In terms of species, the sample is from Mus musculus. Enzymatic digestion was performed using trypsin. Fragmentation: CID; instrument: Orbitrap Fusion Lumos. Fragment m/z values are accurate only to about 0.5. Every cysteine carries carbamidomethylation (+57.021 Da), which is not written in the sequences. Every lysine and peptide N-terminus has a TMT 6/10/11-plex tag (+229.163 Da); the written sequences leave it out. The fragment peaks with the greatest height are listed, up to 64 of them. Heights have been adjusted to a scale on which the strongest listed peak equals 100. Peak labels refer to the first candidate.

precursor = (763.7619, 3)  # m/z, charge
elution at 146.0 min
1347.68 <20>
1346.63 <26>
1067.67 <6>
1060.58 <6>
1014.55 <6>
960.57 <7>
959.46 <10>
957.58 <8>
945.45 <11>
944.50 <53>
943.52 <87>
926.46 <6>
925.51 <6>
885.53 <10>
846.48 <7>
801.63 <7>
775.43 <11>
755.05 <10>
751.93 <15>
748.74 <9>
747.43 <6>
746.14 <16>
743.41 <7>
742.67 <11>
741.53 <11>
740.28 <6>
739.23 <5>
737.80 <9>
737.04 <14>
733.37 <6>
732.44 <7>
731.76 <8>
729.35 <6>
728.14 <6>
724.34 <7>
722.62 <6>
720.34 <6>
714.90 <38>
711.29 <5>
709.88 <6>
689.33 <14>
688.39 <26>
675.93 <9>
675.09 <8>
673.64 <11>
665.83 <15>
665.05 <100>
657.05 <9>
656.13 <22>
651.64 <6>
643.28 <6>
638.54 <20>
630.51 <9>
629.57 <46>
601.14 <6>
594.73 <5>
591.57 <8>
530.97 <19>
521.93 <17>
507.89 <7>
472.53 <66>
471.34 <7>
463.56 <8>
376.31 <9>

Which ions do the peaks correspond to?
| m/z | ion |
|---|---|
| 376.31 | y_1+ |
| 472.53 | y_7++ |
| 507.89 | y_8++ |
| 530.97 | b_8++ |
| 594.73 | b_9++ |
| 629.57 | b_10-H2O++ |
| 638.54 | b_10++ |
| 665.05 | b_11-H2O++ |
| 688.39 | y_4+ |
| 689.33 | y_4+ isotope |
| 775.43 | y_5+ |
| 801.63 | b_14++ |
| 925.51 | y_7-H2O+ |
| 943.52 | y_7+ |
| 944.50 | y_7+ isotope |
| 957.58 | b_17++ |
| 959.46 | b_7+ |
| 960.57 | b_7+ isotope |
| 1014.55 | y_8+ |
| 1060.58 | b_8+ |
| 1346.63 | b_11+ |
| 1347.68 | b_11+ isotope |

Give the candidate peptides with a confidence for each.
ILDTSSLTQSAPASPTNK (99%)

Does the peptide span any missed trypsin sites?
There are none.

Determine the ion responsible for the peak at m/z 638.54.
m/z 638.54 is due to b_10++, that is, the first 10 residues (ILDTSSLTQS), charge 2+.

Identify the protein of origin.
Regulatory-associated protein of mTOR (Rptor, Q8K4Q0), residues 850 to 867.